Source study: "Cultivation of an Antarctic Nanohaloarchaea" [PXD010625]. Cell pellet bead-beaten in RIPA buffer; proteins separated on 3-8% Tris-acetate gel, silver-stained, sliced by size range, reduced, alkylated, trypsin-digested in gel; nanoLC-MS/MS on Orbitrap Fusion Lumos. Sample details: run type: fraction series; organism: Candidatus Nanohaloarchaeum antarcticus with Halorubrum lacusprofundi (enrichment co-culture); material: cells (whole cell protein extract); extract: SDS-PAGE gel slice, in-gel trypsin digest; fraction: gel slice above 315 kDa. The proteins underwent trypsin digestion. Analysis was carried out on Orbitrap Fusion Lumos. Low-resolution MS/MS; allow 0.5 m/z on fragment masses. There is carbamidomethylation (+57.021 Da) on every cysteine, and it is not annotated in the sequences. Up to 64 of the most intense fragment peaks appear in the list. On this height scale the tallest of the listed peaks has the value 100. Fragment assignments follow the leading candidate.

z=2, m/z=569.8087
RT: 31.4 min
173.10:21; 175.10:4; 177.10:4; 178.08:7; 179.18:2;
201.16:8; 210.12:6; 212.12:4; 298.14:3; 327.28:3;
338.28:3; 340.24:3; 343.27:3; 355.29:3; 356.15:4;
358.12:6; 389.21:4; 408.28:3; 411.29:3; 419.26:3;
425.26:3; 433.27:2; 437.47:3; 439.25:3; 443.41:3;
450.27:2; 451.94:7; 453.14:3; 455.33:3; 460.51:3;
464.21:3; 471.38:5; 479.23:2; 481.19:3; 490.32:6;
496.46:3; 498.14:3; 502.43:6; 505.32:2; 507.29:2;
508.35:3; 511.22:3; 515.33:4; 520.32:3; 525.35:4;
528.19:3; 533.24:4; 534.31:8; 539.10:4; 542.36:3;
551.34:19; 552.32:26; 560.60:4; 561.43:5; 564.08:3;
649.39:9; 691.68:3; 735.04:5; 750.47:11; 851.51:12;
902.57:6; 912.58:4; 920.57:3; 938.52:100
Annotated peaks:
mz,ion
938.52,y8
173.10,a2
851.51,y7
750.47,y6 or b7
649.39,y5
201.16,b2
490.32,b5
502.43,y4
175.10,y1
920.57,y8-H2O
Putative peptide: TVSTTFLVDR
How sure: 99%
Modifications: none
Elemental formula: C50H83N13O17
Theoretical neutral mass: 1137.6030 Da
Precursor error: -0.1 ppm
Measured neutral mass: 1137.603 Da
Residues whose order the peaks leave open: T1-V2, L7-D9